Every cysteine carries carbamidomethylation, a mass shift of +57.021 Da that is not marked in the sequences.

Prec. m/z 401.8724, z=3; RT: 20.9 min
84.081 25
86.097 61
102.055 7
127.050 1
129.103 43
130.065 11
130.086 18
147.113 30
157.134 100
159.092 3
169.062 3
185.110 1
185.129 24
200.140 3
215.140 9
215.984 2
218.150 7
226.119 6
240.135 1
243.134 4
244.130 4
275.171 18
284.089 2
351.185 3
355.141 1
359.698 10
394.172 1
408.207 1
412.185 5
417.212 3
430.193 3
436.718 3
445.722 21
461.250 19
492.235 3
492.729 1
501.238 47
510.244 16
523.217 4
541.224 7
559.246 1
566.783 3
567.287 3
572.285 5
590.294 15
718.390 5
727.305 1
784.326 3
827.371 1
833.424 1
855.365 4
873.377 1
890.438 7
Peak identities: 84.081 = immonium K-NH3; 86.097 = immonium L/I; 102.055 = immonium E; 129.103 = y1-H2O; 130.086 = y1-NH3; 147.113 = y1; 157.134 = a2; 159.092 = immonium W; 185.129 = b2; 200.140 = y2-H2O; 215.140 = int. LE-CO; 218.150 = y2; 243.134 = int. LE; 244.130 = int. DK; 275.171 = y3; 351.185 = y6-NH3++; 359.698 = y6++; 408.207 = y7-H2O++; 417.212 = y7++; 430.193 = int. EGDK; 436.718 = y8-H2O++; 445.722 = y8++; 461.250 = y4; 501.238 = y9-H2O++; 510.244 = y9++; 566.783 = y10++; 567.287 = y10++ iso1; 572.285 = y5-H2O; 590.294 = y5; 718.390 = y6; 833.424 = y7; 890.438 = y8
Peptide call: ALEGDKEWGAK (99%)
Modifications: none
Molecular formula: C53H82N14O18
Error: +1.8 ppm
Matched intensity: 89%
Backbone bonds with an ion: 10 of 10
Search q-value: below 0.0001
Source protein: Elongation factor Tu (tuf, Q0RRS3)
Residues: 180-190
Measured neutral mass: 1202.595 Da
Stretches of unproven order: none

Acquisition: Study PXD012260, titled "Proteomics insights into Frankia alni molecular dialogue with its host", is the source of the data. Sample origin: Frankia alni ACN14a. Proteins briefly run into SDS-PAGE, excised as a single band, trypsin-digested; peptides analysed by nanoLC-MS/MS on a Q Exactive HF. Sample conditions: strain: ACN14a. For digestion, trypsin was used.